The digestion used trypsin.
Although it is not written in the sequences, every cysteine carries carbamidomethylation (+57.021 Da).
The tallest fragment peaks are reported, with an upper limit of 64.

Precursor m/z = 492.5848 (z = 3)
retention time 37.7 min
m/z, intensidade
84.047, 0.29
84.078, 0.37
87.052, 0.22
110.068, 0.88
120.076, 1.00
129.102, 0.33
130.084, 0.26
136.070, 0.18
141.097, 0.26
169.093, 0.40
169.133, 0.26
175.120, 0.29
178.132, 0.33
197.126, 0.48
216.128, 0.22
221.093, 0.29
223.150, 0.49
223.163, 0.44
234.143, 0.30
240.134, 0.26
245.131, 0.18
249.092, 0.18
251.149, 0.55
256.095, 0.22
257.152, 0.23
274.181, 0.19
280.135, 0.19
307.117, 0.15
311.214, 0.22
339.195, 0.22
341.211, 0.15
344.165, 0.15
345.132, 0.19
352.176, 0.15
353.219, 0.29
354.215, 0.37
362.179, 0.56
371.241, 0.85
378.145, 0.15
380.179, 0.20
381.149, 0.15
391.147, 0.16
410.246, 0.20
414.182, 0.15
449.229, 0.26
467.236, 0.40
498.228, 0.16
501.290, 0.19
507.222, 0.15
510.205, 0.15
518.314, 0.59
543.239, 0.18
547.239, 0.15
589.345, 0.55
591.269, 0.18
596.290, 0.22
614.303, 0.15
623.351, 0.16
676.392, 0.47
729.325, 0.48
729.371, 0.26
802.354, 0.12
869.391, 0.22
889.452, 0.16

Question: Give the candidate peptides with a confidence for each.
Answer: HIESFDASAFPVR (0.99)

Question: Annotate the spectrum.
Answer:
  175.120 y1 +R
  274.181 y2 +V
  371.241 y3 +P
  518.314 y4 +F
  589.345 y5 +A
  676.392 y6 +S
  251.149 b2 +HI
  380.179 b3 +E
  467.236 b4 +S
  614.303 b5 +F
  729.325 b6 +D
  257.152 y2-NH3
  354.215 y3-NH3
  501.290 y4-NH3
  362.179 b3-H2O
  449.229 b4-H2O
  596.290 b5-H2O
  869.391 b8-H2O
  110.068 a1
  223.150 a2
  169.133 int PV-CO
  197.126 int PV
  245.131 int FP
  84.047 imm(E-H2O)

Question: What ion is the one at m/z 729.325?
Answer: The ion observed at m/z 729.325 is b6. It represents the first 6 residues (HIESFD), charge 1+.

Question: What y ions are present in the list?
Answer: y1, y2, y3, y4, y5 and y6.

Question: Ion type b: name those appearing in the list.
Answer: b2, b3, b4, b5 and b6.

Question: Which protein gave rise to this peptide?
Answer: 3-oxoacyl-[acyl-carrier-protein] synthase 2 (A0A2Z2P6C6, Helicobacter pylori), residues 36 to 48 (other genes whose proteins hold it: 18).